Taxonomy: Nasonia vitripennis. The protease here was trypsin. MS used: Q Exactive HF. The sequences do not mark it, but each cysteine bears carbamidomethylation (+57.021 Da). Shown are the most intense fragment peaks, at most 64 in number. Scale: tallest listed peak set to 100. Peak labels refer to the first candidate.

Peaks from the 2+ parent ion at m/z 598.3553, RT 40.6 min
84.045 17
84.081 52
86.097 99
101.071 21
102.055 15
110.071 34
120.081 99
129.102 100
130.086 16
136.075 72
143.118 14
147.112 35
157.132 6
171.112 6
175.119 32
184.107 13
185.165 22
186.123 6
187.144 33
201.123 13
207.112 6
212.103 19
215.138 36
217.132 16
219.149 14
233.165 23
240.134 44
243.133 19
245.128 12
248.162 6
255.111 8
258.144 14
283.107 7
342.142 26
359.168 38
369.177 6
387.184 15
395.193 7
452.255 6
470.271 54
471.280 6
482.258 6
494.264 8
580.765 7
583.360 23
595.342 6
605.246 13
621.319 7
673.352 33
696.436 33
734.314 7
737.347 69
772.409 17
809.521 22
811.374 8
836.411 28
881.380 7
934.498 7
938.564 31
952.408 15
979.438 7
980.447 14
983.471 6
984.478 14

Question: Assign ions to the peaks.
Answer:
* 175.119 = y1
* 470.271 = y4
* 696.436 = y6
* 809.521 = y7
* 938.564 = y8
* 258.144 = b2
* 387.184 = b3
* 452.255 = y4-H2O
* 240.134 = b2-H2O
* 369.177 = b3-H2O
* 482.258 = b4-H2O
* 595.342 = b5-H2O
* 102.055 = a1
* 84.045 = immonium E-H2O
* 84.081 = immonium K-NH3
* 86.097 = immonium L/I

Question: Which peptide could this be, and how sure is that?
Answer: EKEILIPTPR
Conf.: near certain, 99%
Lower-ranked matches: -
Probably co-isolated: NPFVGADVM[Oxidation]TK [z=2] - y1 147.112, b2 212.103, y2 248.162, b3 359.168, y3 395.193, y4 494.264, y7 737.347, y8 836.411